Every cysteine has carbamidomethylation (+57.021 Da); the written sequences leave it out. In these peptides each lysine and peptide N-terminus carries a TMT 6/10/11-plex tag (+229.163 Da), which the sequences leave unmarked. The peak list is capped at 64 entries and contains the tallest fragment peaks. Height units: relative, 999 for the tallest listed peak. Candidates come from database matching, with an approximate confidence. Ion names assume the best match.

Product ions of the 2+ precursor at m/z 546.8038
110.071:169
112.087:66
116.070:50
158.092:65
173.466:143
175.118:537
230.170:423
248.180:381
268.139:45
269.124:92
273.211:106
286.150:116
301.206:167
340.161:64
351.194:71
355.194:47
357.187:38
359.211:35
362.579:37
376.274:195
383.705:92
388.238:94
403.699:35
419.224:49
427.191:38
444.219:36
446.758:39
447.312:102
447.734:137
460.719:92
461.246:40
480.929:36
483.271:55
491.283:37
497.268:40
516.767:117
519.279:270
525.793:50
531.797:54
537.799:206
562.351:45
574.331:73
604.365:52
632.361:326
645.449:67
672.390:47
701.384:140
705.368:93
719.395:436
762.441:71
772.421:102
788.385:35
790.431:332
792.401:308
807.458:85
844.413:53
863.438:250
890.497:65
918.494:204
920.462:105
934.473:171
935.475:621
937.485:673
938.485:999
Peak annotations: 175.118 y1 +R | 461.246 y4 +SAQ | 574.331 y5 +L | 705.368 y6 +M | 792.401 y7 +S | 301.206 b1 +A | 388.238 b2 +S | 519.279 b3 +M | 632.361 b4 +L | 719.395 b5 +S | 790.431 b6 +A | 918.494 b7 +Q | 158.092 y1-NH3 | 286.150 y2-NH3 | 357.187 y3-NH3 | 444.219 y4-NH3 | 701.384 b5-H2O | 772.421 b6-H2O | 273.211 a1 | 491.283 a3 | 604.365 a4 | 762.441 a6 | 890.497 a7 | 537.799 p-H2O 2+ | 112.087 immonium R-NH3 | 230.170 cleaved tag
Best match: ASMLSAQR (99%)
Modified residues: only the fixed ones | Molecular formula: C42[13C]4H82N13[15N]O14S | Theoretical neutral mass: 1091.5960 Da | Cleavages seen: 7 of 7 | Protein's organism: Chaetomium thermophilum | Stretches of unproven order: none

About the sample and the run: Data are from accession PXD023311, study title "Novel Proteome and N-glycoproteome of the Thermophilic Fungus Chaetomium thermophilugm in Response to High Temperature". The biological source of the sample is Thermochaetoides thermophila. Conditions of this sample: strain: CGMCC 3.17990; material: mycelium; medium: CCM medium; time: 3 days growth; temperature: 30, 50 and 55 °C mixed in one TMT set; fraction: 6. Proteins were subjected to digestion with trypsin. Note that the data were acquired on Q Exactive Plus with HCD fragmentation.